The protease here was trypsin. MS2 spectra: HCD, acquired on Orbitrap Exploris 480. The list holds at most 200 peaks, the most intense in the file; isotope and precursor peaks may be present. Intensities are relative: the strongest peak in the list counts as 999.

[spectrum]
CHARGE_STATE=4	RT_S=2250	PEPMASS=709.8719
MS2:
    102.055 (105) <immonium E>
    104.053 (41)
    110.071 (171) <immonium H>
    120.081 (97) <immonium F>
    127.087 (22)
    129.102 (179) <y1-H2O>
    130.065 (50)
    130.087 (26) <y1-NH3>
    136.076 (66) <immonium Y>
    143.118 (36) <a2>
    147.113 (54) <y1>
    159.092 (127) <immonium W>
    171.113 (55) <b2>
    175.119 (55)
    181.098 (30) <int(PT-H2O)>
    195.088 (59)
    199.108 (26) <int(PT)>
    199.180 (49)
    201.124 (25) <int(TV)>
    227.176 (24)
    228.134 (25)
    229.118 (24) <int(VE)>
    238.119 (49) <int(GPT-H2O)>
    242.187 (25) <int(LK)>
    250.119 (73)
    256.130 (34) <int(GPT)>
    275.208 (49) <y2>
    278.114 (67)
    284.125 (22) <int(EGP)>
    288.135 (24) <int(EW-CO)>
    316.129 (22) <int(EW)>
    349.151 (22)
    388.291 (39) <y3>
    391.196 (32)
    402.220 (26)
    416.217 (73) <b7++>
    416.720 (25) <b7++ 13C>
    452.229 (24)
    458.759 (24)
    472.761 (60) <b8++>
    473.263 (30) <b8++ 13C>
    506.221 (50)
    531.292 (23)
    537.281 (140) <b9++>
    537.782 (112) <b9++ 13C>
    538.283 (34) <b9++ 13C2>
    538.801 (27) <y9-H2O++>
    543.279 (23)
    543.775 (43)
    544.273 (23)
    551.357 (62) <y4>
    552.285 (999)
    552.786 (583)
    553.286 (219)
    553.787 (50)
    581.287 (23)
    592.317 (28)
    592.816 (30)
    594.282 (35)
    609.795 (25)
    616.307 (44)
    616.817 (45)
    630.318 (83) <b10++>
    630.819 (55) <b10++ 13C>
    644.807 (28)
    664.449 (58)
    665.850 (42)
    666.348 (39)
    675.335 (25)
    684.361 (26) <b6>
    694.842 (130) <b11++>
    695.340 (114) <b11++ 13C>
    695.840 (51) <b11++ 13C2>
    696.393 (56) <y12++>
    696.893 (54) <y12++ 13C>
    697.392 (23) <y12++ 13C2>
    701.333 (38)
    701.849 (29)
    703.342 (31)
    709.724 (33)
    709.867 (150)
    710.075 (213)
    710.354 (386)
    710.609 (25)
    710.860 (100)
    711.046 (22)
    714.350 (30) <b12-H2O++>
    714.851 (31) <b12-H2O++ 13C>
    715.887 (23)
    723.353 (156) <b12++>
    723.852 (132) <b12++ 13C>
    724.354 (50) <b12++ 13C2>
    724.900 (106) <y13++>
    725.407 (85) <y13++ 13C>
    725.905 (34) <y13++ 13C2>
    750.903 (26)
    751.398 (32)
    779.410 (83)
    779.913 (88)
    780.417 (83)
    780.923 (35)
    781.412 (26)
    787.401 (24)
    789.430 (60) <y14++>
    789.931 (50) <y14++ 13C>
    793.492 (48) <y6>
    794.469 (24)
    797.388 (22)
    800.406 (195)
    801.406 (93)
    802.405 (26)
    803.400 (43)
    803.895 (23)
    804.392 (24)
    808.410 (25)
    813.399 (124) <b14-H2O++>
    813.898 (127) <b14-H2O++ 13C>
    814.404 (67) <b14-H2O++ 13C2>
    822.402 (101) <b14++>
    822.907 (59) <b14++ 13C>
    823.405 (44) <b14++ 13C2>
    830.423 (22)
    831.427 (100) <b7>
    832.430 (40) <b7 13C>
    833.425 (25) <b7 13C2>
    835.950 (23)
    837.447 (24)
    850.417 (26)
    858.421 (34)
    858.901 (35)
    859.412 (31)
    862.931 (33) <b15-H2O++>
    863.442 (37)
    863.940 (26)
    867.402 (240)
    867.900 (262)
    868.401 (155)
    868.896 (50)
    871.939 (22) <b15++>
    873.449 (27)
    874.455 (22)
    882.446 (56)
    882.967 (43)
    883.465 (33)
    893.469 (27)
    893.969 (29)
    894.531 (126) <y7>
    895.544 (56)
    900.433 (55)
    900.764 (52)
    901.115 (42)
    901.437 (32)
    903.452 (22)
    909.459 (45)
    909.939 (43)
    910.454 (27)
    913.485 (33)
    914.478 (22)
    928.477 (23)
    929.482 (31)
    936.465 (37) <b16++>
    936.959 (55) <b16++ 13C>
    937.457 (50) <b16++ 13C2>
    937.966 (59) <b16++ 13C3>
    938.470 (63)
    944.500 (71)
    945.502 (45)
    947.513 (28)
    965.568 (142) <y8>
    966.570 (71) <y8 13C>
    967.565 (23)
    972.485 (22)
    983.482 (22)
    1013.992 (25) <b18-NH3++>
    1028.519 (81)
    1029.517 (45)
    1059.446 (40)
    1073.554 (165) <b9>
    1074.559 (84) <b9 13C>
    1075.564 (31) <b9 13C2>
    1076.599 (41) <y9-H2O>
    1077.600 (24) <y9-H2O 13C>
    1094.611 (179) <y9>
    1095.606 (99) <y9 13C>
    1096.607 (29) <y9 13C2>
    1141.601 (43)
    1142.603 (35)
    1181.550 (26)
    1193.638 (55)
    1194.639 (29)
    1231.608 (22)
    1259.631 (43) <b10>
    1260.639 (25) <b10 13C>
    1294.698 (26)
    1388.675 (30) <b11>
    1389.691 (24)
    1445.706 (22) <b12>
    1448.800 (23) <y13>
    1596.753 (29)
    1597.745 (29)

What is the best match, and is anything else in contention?
VAHRYGFLEWEGPTVEATELYLKK (confidence 99%)
Probably co-isolated: NYIDIPGDGIWR (2+, m/z 709.86): 175.119 y1, 278.114 b2, 391.196 b3, 506.221 b4, 800.406 y7, 913.485 y8, 1028.519 y9, 1141.601 y10